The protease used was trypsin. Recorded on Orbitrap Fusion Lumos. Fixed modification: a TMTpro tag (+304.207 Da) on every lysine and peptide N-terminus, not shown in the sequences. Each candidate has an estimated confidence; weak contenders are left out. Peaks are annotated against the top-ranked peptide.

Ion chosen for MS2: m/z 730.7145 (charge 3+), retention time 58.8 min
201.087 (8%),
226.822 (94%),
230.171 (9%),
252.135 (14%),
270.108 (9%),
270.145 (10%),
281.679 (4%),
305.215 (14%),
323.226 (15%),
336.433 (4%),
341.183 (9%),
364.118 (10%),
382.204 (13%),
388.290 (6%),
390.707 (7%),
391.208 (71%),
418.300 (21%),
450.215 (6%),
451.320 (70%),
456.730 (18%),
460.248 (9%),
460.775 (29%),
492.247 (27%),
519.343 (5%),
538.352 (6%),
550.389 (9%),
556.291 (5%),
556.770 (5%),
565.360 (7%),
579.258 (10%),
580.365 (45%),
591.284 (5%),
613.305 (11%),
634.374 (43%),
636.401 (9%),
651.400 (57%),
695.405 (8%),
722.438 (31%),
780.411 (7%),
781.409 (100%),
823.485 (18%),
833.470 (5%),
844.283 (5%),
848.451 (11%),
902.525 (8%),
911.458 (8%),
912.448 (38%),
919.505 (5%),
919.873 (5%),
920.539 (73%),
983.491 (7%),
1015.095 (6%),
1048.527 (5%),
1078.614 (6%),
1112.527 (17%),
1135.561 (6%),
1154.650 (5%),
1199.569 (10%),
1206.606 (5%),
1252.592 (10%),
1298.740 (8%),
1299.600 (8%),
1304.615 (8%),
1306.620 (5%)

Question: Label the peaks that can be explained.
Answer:
  201.087 internal AE
  252.135 internal APT-H2O
  270.145 internal APT
  281.679 y2-H2O++
  305.215 cleaved tag
  341.183 internal APTA
  364.118 internal TDM(ox)
  418.300 b1+
  451.320 y1+
  460.775 y6++
  519.343 b2+
  580.365 y2+
  634.374 b3+
  651.400 y3+
  722.438 y4+
  781.409 b4+
  823.485 y5+
  848.451 b5-CH4SO+
  902.525 y6-H2O+
  912.448 b5+
  920.539 y6+
  983.491 b6+
  1048.527 b7-CH4SO+
  1078.614 y8+
  1112.527 b7+
  1135.561 b8-CH4SO+
  1199.569 b8+
  1206.606 b9-CH4SO+
  1252.592 b9-H2O+

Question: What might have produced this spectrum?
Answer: ITDM(ox)MAESAPTAAEK - 99%

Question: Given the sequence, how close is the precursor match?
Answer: Theory gives m/z 730.7141; the error is then +0.5 ppm.

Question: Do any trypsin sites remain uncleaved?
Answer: It has none.